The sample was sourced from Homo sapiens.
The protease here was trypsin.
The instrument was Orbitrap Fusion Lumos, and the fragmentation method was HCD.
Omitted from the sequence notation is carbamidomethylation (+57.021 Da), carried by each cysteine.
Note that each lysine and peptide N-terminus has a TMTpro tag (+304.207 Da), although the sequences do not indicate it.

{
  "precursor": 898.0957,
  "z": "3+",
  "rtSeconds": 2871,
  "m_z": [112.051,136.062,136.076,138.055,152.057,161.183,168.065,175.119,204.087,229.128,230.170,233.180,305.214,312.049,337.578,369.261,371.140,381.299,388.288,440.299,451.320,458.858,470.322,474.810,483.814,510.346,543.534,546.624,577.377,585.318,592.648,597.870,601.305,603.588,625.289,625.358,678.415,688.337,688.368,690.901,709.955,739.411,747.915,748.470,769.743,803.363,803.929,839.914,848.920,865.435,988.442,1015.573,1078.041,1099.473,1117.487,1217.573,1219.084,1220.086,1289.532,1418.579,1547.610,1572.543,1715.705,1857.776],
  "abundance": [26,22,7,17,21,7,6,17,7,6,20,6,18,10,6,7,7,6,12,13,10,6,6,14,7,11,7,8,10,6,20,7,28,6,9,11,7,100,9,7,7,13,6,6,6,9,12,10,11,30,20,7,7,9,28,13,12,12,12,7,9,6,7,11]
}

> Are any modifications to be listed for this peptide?
Yes, list phosphorylation on S4.

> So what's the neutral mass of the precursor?
2691.265 Da, where the mass equals 3 times (m/z − 1.00728).

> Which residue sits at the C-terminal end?
Residue: arginine (R).

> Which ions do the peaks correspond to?
y1 175.119; y6 601.305; y7 688.337; y8 803.363; y10 988.442; y11 1117.487; y13 1289.532; y14 1418.579; y15 1547.610; b1^2 369.261; b3^2 440.299; y11-H2O 1099.473; y17-H3PO4 1715.705; y19-H3PO4 1857.776; b4-H3PO4^2 474.810; b9-H3PO4^2 739.411; b10-H3PO4^2 803.929; parent-H3PO4^3 865.435; whole tag 305.214

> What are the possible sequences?
KAAS[+79.9663]VEEGDEGQDSPGGQSR
Match confidence: 0.99

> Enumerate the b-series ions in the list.
b1 and b3.

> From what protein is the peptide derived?
1-phosphatidylinositol 4,5-bisphosphate phosphodiesterase eta-2 (PLCH2, O75038), residues 592 to 611.